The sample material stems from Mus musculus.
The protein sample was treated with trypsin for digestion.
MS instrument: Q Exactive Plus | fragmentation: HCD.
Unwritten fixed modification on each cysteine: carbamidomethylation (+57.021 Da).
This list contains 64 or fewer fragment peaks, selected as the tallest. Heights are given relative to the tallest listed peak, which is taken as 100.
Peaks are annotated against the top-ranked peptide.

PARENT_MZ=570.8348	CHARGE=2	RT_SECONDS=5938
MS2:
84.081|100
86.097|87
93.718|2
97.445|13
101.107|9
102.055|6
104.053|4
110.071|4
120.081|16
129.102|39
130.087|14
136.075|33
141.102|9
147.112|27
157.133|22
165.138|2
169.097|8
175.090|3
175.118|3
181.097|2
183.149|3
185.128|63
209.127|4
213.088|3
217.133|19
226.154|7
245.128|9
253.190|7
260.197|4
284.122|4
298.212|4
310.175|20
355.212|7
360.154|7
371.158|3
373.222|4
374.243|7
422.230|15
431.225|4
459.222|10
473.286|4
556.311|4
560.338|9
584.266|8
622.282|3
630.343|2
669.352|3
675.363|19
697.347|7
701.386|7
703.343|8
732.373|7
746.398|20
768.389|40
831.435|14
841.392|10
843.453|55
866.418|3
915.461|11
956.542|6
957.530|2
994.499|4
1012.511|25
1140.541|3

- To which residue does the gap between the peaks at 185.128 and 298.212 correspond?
  The two peaks differ by 113.084; this matches leucine or isoleucine (L/I), residue mass 113.084.

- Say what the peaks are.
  [(147.112, "y(1) +K"), (260.197, "y(2) +I"), (374.243, "y(3) +N"), (560.338, "y(5) +SV"), (675.363, "y(6) +D"), (746.398, "y(7) +A"), (843.453, "y(8) +P"), (422.230, "y(8)++"), (956.542, "y(9) +L"), (185.128, "b(2) +LA"), (298.212, "b(3) +L"), (129.102, "y(1)-H2O"), (130.087, "y(1)-NH3"), (157.133, "a(2)"), (284.122, "internal PAD"), (371.158, "internal PADS"), (584.266, "internal PADSVN"), (84.081, "K-NH3 immonium"), (86.097, "L/I immonium"), (101.107, "K immonium")]

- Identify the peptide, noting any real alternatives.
  LALPADSVNIK
Estimated confidence: firm, 99%
Probable second peptide in the scan: KPFPDFVYK/2 at m/z 570.81, with b(2) 226.154, y(2) 310.175, b(3) 373.222, y(4) 556.311, b(6) 732.373, y(6) 768.389, b(7) 831.435, y(7) 915.461, b(8) 994.499, y(8) 1012.511